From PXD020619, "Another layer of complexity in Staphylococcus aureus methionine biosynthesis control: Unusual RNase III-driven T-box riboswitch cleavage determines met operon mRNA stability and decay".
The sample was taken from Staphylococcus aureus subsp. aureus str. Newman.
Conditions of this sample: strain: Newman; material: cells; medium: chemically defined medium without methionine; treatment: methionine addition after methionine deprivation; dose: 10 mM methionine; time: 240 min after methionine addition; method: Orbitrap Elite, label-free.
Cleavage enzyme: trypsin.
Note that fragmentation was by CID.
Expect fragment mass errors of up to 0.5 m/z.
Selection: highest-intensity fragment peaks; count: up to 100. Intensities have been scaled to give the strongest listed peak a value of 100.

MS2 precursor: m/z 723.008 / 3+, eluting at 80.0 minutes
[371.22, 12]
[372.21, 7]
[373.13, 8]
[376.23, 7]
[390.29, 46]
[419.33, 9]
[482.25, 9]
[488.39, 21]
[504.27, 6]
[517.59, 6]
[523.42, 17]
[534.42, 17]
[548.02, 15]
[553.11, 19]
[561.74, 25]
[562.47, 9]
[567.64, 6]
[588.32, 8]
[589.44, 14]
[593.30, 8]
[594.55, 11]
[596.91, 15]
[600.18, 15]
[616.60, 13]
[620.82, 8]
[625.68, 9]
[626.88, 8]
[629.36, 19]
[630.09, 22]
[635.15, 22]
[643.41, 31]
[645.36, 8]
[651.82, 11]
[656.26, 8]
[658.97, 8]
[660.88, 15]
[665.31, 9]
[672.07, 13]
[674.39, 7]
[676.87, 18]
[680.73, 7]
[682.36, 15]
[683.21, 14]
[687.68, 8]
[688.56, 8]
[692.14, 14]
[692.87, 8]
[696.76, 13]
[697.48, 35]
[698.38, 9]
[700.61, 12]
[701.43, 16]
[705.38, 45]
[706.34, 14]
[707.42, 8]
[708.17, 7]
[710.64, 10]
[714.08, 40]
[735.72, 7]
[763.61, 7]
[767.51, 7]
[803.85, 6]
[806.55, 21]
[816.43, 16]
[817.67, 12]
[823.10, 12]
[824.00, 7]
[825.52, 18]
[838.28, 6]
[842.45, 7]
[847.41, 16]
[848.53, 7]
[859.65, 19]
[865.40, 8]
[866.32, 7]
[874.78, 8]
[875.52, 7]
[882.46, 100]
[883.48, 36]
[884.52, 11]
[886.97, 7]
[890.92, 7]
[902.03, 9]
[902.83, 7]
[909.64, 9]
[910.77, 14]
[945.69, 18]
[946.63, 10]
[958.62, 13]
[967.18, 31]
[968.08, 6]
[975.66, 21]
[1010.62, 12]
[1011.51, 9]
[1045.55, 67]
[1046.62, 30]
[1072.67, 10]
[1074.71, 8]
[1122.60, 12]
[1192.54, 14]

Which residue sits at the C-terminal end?
That is arginine (R).

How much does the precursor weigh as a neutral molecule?
2166.002 Da, obtained as 3 × (m/z − 1.00728).

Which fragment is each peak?
y3 = 419.33; y4 = 534.42; y5 = 697.48; y6 = 825.52; y7 = 882.46; y8 = 1045.55; y9 = 1192.54; y9^2 = 596.91; y10^2 = 660.88; y13^2 = 823.10; y15^2 = 967.18; y16^2 = 1010.62; b7 = 847.41; b8 = 975.66; b8^2 = 488.39; b9 = 1122.60; b10^2 = 643.41; b11^2 = 672.07; b6-H2O = 701.43; b4 or y8^2 = 523.42; y5+i = 698.38; b7+i = 848.53; y7+i = 883.48; y8+i = 1046.62

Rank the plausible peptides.
FSC[Carbamidomethyl]KPVQQFYGQYDIMR
Chance of being right: 0.99

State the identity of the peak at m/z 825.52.
The ion observed at m/z 825.52 is y6. It represents the last 6 residues (QYDIMR), charge 1+.

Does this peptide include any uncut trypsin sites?
Zero missed sites.

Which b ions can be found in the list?
b7, b8, b9, b10 and b11.

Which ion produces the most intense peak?
Ion: y7. m/z: 882.46. Corresponds to the last 7 residues (GQYDIMR), charge 1+.